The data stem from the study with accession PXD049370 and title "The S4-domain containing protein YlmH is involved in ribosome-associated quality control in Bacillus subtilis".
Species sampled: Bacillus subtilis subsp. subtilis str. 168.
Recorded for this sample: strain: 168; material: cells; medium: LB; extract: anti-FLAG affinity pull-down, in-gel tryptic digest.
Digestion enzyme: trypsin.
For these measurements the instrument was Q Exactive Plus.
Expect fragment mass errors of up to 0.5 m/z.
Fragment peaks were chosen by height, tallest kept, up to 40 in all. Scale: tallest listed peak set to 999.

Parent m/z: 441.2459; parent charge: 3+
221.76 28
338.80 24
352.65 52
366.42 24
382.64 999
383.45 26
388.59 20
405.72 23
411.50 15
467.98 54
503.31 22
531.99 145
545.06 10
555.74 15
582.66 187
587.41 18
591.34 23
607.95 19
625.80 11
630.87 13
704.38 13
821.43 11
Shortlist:
* ASTGAIEHIPVAR (99%)
Modified residues: none
Formula: C57H96N18O18
Share of listed intensity explained: 22%
Backbone bonds with an ion: 3 of 12
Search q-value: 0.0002
Source protein: Putative TrmH family tRNA/rRNA methyltransferase YacO (yacO, Q06753)
Position in protein: 143-155
Order not fixed by the main ion series: A1-S2, G4-A5, I6-R13
Fragment annotation:
582.66  y11++
531.99  y10++
467.98  y8++